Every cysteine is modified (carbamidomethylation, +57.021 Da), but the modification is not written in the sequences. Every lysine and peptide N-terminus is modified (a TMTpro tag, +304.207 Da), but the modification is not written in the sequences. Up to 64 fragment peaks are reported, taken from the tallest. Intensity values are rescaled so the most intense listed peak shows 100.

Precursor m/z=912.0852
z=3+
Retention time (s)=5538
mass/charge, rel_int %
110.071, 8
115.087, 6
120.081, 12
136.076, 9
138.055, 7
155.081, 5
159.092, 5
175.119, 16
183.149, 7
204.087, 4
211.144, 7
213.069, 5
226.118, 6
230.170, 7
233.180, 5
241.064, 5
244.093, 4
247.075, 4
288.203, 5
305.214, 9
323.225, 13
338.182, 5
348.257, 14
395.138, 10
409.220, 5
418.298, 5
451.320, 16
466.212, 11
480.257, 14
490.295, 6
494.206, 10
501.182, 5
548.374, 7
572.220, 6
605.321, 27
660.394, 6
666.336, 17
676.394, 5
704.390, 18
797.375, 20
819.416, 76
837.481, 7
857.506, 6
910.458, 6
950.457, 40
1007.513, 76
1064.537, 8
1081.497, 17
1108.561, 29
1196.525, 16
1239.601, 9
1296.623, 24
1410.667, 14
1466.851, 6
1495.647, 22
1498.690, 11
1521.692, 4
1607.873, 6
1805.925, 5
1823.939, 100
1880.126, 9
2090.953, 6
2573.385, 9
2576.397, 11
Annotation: 175.12 [y_1]; 338.18 [y_2]; 409.22 [y_3]; 480.26 [y_4]; 666.34 [y_5]; 797.38 [y_6]; 910.46 [y_7]; 1007.51 [y_8]; 1108.56 [y_9]; 1239.60 [y_10]; 1296.62 [y_11]; 1410.67 [y_12]; 490.30 [b_2]; 605.32 [b_3]; 704.39 [b_4]; 819.42 [b_5]; 950.46 [b_6]; 1081.50 [b_7]; 1196.53 [b_8]; 1495.65 [b_11]; 1521.69 [y_13-NH3]; 676.39 [a_4]; 183.15 [PL-CO internal]; 211.14 [PL internal]; 244.09 [QD internal]; 247.08 [DM internal]; 136.08 [imm Y]; 159.09 [imm W]; 305.21 [intact tag]
Best match: GQDVDMMDQNGMTPLMWAAYR [very high]
Modifications: only the fixed ones | Theoretical neutral mass: 2733.2344 Da | Precursor mass error: -0.2 ppm | Share of listed intensity explained: 59% | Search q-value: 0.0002 | From protein: Palmitoyltransferase ZDHHC17 (Zdhhc17, E9PTT0)

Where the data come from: Species: Rattus norvegicus. Recorded for this sample: material: hippocampus; time: aged (70 weeks old at start); tmt mix: ethanol gavage and water gavage rats; fraction: 24. Peptides were generated by digestion with trypsin. Instrument: Q Exactive HF.